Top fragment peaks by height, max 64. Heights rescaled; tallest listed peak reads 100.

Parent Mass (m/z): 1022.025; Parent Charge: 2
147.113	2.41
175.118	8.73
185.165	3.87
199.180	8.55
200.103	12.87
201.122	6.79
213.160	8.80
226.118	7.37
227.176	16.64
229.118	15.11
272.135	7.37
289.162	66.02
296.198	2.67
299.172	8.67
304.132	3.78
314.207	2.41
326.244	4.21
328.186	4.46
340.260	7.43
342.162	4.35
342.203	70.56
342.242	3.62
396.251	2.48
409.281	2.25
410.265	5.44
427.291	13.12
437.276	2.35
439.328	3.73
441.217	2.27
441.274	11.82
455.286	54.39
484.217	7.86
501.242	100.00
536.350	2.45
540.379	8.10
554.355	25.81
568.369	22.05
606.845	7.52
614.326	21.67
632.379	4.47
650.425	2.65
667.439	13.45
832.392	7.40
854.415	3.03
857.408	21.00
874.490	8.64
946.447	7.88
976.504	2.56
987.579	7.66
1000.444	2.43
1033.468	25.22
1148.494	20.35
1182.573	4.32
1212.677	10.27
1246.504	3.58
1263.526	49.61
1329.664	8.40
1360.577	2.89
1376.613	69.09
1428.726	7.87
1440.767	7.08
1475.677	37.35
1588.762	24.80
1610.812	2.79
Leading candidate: LDIILVIDDSNSMLPDNR
Posterior probability: 99%
Modified residues: none | Chemical formula: C87H147N23O31S | Calculated mass: 2042.0354 Da | Bonds covered: 14 of 17 | Protein match: VWFA domain-containing protein (B9G79_15300, A0A1Z3NBI4) | Precursor neutral mass: 2042.035 Da
Ions assigned:
mz,ion
175.118,y1+
185.165,int LV-CO
199.180,int II-CO
201.122,a2+
213.160,int LV
227.176,int II
229.118,b2+
272.135,y2-NH3+
289.162,y2+
314.207,a3+
326.244,int ILV
328.186,int VID
340.260,int IIL
342.203,b3+
427.291,a4+
437.276,b4-H2O+
439.328,int IILV
441.274,int LVID
455.286,b4+
484.217,y4-NH3+
501.242,y4+
540.379,a5+
568.369,b5+
614.326,y5+
667.439,b6+
832.392,y7+
946.447,y8+
1033.468,y9+
1148.494,y10+
1246.504,y11-NH3+
1263.526,y11+
1376.613,y12+
1475.677,y13+
1588.762,y14+

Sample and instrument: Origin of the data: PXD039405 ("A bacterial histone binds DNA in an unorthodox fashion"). Sample details: organism: Bdellovibrio bacteriovorus; material: cells; extract: whole cell extract; method: Q Exactive, HCD, 120 min gradient. Peptides were generated by digestion with trypsin. The data were collected using HCD fragmentation.